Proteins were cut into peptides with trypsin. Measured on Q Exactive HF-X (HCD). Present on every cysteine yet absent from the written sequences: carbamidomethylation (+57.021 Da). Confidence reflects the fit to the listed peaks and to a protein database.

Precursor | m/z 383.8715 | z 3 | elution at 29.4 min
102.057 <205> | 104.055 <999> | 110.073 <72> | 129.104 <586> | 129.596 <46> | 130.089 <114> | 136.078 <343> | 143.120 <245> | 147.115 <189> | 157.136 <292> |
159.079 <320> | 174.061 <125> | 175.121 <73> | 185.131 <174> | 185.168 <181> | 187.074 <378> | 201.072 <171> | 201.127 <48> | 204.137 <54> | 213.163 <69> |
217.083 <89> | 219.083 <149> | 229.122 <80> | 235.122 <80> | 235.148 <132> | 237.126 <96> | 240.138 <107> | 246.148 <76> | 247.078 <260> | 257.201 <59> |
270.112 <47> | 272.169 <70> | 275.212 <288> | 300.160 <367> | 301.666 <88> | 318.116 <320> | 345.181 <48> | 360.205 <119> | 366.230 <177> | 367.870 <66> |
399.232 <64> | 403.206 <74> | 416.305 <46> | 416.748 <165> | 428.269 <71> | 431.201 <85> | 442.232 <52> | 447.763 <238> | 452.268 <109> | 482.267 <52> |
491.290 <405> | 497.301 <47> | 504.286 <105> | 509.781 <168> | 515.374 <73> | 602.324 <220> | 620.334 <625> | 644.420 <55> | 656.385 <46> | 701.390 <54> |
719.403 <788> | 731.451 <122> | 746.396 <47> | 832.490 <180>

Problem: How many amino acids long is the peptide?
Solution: The peptide is 10 residues long.

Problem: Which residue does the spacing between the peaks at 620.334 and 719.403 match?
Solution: With a residue mass of 99.068, valine (V) matches the gap of 99.069.

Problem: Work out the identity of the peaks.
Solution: 102.057 imm E, 104.055 imm M, 129.104 y1-H2O, 129.596 y2-NH3(2+), 130.089 y1-NH3, 147.115 y1, 157.136 int(AL-CO), 159.079 int(DA-CO), 185.131 int(AL), 185.168 int(LV-CO), 187.074 int(DA), 201.127 int(VE-CO), 213.163 int(LV), 217.083 int(ES), 219.083 a2, 229.122 int(VE), 246.148 y4(2+), 247.078 b2, 257.201 y2-H2O, 275.212 y2, 300.160 int(DAL), 301.666 y5-H2O(2+), 318.116 b3, 345.181 int(SEK), 360.205 y6(2+), 399.232 int(DALV), 403.206 a4, 416.748 y7(2+), 431.201 b4, 452.268 y8(2+), 491.290 y4, 509.781 y9(2+), 602.324 y5-H2O, 620.334 y5, 701.390 y6-H2O, 719.403 y6, 832.490 y7

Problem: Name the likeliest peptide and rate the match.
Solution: {"MDALVESEKK": "very strong"}

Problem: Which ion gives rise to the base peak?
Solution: The peak at m/z 104.055 is imm M: the immonium ion of methionine.

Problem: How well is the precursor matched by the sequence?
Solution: The error is +15.6 ppm, given a calculated m/z of 383.8655.

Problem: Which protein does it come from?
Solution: Small ribosomal subunit protein uS19 (rpsS, A0A2R7ZUA7, Carnobacterium divergens), residues 19 to 28.

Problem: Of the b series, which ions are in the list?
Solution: b2, b3 and b4.